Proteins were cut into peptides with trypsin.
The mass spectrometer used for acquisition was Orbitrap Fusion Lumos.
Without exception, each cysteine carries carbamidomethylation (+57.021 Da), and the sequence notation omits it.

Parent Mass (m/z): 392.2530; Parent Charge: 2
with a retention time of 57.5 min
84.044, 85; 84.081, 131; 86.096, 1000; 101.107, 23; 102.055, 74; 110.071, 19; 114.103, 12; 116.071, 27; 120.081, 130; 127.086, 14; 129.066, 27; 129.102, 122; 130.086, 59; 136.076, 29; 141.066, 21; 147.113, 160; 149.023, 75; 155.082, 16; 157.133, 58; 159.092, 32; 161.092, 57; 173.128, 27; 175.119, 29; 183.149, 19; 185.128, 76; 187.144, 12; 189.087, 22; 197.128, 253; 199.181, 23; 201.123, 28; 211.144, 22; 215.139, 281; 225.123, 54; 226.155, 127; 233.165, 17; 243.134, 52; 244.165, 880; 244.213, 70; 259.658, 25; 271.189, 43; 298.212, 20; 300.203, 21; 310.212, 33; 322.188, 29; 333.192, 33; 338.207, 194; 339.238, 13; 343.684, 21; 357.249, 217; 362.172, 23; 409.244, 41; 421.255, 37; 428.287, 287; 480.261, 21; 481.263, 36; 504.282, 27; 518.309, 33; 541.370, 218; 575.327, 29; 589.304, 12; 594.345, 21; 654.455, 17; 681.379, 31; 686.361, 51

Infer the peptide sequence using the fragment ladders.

Precursor record: m/z 392.2530 | charge 2+ | neutral mass 782.491 Da.

y ladder, read from the C-terminal end, beginning with water plus a proton (19.018):
y1 147.113: +128.095 = K
y2 244.165: +97.052 = P
y3 357.249: +113.084 = L/I
y4 428.287: +71.038 = A
y5 541.370: +113.083 = L/I
y6 654.455: +113.085 = L/I
The whole peptide (MH+) lies 129.04 above the last y ion, matching E

With a calculated mass of 782.490 Da, ELLALPK is the matched peptide. Caveat: nothing in these steps tells L from I.

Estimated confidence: 99%
Peak identities: 147.113 (y1+), 244.165 (y2+), 357.249 (y3+), 428.287 (y4+), 541.370 (y5+), 271.189 (y5++), 654.455 (y6+), 243.134 (b2+), 129.102 (y1-H2O+), 130.086 (y1-NH3+), 226.155 (y2-H2O+), 339.238 (y3-H2O+), 225.123 (b2-H2O+), 338.207 (b3-H2O+), 409.244 (b4-H2O+), 102.055 (a1+), 215.139 (a2+), 157.133 (LA-CO internal), 183.149 (LP-CO internal), 185.128 (LA internal), 211.144 (LP internal), 298.212 (LLA internal), 84.044 (imm E-H2O), 84.081 (imm K-NH3), 86.096 (imm L/I), 101.107 (imm K)
Likely co-fragmented peptide: KVFEVGPVFR/3 at m/z 393.23, with 175.119 (y1+), 322.188 (y2+), 421.255 (y3+), 504.282 (b4+), 518.309 (y4+), 575.327 (y5+)